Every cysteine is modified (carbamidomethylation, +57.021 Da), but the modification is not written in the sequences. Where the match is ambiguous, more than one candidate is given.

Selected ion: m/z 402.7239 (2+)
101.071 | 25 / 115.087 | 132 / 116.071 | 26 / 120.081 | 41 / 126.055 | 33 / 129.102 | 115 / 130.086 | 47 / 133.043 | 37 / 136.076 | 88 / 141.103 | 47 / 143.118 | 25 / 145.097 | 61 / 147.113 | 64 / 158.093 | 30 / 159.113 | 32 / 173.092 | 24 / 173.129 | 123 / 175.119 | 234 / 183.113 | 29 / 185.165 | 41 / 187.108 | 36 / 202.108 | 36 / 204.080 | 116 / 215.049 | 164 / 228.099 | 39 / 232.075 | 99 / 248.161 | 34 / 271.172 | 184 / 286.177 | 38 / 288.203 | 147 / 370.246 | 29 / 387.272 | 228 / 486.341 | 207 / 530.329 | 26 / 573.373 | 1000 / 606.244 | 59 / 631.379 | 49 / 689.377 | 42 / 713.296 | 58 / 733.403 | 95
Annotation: 175.119 is y(1)+, 288.203 is y(2)+, 387.272 is y(3)+, 486.341 is y(4)+, 573.373 is y(5)+, 733.403 is y(6)+, 232.075 is b(2)+, 158.093 is y(1)-NH3+, 370.246 is y(3)-NH3+, 204.080 is a(2)+, 159.113 is SV-CO internal, 187.108 is SV internal, 286.177 is SVV internal, 133.043 is imm(C(cam))
Sequence: ACSVVLR
Chance of being right: 99%
Modified residues: only the fixed ones | Molecular formula: C33H61N11O10S | Precursor mass error: +1.1 ppm | Explained intensity: 59% | Bonds covered: 6 of 6 | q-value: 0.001 | Residues the ladder does not order: none

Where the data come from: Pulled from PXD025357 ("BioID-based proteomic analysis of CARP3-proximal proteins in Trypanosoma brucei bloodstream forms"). The sample originates from Trypanosoma brucei. Conditions of this sample: material: cells; time: bloodstream form. Proteolytic enzyme: trypsin. Mass spectrometer used: Q Exactive. Note that fragments of known charge are reported as if singly charged.